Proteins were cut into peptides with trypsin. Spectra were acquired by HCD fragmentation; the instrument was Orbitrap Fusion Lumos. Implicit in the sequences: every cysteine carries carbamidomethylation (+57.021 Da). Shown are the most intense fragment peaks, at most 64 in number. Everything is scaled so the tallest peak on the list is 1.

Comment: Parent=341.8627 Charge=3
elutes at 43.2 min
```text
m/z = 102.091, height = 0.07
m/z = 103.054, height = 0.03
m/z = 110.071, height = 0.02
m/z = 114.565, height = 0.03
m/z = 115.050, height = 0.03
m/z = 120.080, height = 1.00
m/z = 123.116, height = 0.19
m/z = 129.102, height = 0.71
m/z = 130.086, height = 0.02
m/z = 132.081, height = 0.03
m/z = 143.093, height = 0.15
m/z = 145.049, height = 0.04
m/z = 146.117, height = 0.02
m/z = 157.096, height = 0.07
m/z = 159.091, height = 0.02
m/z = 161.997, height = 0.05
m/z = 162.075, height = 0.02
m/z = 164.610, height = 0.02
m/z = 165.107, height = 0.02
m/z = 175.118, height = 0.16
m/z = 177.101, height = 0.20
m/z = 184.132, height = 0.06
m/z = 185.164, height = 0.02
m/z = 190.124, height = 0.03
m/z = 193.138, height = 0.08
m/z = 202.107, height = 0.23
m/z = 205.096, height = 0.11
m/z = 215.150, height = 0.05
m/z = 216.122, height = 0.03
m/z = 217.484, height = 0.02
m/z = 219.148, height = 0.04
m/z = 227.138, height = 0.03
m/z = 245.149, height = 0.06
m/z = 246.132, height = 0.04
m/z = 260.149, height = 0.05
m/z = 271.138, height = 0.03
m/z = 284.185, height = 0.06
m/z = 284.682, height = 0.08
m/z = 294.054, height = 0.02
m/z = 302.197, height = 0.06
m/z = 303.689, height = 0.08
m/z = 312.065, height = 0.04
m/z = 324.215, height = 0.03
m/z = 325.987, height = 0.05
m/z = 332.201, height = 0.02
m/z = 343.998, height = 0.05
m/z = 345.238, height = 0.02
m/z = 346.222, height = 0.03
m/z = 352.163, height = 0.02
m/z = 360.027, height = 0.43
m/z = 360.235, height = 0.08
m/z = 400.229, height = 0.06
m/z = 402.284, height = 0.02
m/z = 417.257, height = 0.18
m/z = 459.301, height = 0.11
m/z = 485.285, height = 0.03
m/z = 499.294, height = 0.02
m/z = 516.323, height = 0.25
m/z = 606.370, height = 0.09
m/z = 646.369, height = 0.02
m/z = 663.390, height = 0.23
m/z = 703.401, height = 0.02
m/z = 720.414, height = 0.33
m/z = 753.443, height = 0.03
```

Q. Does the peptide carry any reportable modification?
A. Yes, a diglycine remnant of ubiquitin on K7.

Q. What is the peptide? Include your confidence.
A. GVFGFVK(gg)R
Confidence: 99%
Other possibilities: none in contention

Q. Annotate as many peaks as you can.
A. 175.12 [y1] | 417.26 [y2] | 516.32 [y3] | 663.39 [y4] | 332.20 [y4(2+)] | 720.41 [y5] | 157.10 [b2] | 400.23 [y2-NH3] | 499.29 [y3-NH3] | 646.37 [y4-NH3] | 129.10 [a2] | 177.10 [int. FG-CO] | 205.10 [int. FG] | 352.16 [int. FGF] | 120.08 [immonium F]

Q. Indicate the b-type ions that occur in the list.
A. b2.